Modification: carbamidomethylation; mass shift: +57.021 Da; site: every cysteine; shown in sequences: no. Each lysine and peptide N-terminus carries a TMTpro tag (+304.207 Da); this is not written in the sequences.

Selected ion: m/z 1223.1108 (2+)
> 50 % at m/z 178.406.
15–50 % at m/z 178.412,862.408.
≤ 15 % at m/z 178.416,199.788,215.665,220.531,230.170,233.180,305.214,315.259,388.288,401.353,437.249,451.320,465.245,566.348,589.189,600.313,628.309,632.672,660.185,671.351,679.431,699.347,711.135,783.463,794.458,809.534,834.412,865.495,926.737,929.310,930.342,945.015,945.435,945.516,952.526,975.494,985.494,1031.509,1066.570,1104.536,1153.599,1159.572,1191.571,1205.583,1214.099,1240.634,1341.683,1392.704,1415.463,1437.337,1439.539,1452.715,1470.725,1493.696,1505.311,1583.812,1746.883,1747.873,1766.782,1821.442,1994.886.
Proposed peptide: CYAYIETSSNSADIDK
Certainty: 99%
Other candidates: -
Molecular formula: C93[13C]14H167N21[15N]4O37S
Calculated mass: 2444.2027 Da
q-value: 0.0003
Protein match: Zinc finger ZZ-type and EF-hand domain-containing protein 1 (ZZEF1, O43149)
Protein's organism: Homo sapiens
Observed mass: 2444.207 Da
What each peak is:
cleaved tag	305.214
a1	437.249
y1	451.320
b1	465.245
y2	566.348
a2	600.313
b2	628.309
y10^2	671.351
y3	679.431
b3	699.347
y4	794.458
a4	834.412
b4	862.408
y5	865.495
y6	952.526
b5	975.494
y7	1066.570
b6	1104.536
y8	1153.599
b7	1205.583
precursor-H2O^2	1214.099
y9	1240.634
y10	1341.683
y11-H2O	1452.715
y11	1470.725
b10	1493.696
y12	1583.812
y13	1746.883
y13 iso1	1747.873
b13	1766.782
b15	1994.886

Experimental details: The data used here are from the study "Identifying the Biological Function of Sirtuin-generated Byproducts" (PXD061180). Derived from Homo sapiens. Sample details: strain: HCT116; material: cell lysate; extract: soluble fraction after 48-58 °C heat gradient; multiplexed treatments: water control, O-acetyl-ADP-ribose, ADP-ribose, nicotinamide, NAD, AMP (1 mM each). Digestion: trypsin. Recorded with HCD fragmentation (instrument: Orbitrap Fusion Lumos).